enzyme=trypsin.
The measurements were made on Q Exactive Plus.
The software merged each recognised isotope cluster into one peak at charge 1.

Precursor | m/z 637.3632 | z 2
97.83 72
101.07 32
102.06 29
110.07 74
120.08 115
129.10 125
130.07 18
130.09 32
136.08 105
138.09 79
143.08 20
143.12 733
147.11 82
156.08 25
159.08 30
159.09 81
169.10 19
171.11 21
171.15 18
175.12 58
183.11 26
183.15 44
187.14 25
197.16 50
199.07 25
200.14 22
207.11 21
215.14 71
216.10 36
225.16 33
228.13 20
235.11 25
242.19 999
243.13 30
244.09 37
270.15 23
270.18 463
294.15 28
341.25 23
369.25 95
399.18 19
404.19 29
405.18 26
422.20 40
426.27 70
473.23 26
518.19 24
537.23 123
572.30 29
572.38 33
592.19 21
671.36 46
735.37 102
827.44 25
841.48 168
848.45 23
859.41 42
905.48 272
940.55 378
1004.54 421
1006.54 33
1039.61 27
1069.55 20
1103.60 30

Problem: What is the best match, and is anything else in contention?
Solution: [+57.0215]-LVVGIVVDQM[+15.9949]K
Confidence in the match: 0.85
Runners-up: -

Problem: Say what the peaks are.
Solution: a2 = 242.19; a1 = 143.12; b2 = 270.18; y9 = 1004.54; y9-CH4SO = 940.55; y8 = 905.48; y8-CH4SO = 841.48; y1-H2O = 129.10; y4 = 537.23; y6 = 735.37; b3 = 369.25; y1 = 147.11; b4 = 426.27; y3 = 422.20; int. DQ = 244.09; int. DQ-CO = 216.10; immonium Q = 101.07; y1-NH3 = 130.09; y10 = 1103.60; y5-CH4SO = 572.30; y3-H2O = 404.19; y2 = 294.15; y10-CH4SO = 1039.61; y4-CH4SO = 473.23; y3-NH3 = 405.18; y7 = 848.45; a3 = 341.25; b1 = 171.11

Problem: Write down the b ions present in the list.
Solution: b1, b2, b3 and b4.

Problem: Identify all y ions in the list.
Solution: y1, y2, y3, y4, y6, y7, y8, y9 and y10.

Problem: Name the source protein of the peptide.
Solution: Predicted pyrophosphatase or phosphodiesterase, AlkP superfamily (SAMN05444388_102662, A0A1M5JRF8), residues 24 to 34 (not unique: other genes encoding it, 1).